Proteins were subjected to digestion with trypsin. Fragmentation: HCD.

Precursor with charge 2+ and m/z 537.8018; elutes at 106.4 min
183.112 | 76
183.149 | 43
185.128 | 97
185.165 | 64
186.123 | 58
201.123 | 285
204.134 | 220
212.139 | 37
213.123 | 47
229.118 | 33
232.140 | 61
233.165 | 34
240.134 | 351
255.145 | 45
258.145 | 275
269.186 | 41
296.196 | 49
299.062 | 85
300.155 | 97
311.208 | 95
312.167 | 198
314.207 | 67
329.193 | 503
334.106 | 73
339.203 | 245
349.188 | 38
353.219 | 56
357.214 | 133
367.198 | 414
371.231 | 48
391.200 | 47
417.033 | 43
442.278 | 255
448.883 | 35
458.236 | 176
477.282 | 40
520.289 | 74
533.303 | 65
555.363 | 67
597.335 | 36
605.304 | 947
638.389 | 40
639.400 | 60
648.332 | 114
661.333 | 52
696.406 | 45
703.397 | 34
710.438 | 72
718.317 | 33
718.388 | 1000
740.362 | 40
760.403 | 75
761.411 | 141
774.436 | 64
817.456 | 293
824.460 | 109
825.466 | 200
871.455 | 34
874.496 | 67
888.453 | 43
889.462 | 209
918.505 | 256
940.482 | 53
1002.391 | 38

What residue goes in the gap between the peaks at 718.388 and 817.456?
A difference of 99.068 is observed; it matches valine (V), residue mass 99.068.

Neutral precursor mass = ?
1073.589 Da, found by subtracting 1.00728 from the m/z and multiplying the difference by 2.

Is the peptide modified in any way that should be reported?
No modification to report.

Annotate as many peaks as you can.
y2: 232.140
y3: 329.193
y4: 458.236
y5: 605.304
y6: 718.388
y7: 817.456
y8: 918.505
b3: 258.145
b4: 357.214
y3-NH3: 312.167
b3-H2O: 240.134
b4-H2O: 339.203
VT-H2O internal: 183.112
VT internal: 201.123
TVI-H2O internal: 296.196
TVI internal: 314.207

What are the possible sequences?
GVTVIFEPGR
Estimated probability: 99%

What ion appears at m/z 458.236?
m/z: 458.236 | Ion: y4 | Description: the last 4 residues (EPGR), charge 1+

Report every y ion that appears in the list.
y2, y3, y4, y5, y6, y7 and y8.

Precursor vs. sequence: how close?
The expected m/z is 537.8007, making the error +2.0 ppm.

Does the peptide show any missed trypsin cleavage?
No site was missed.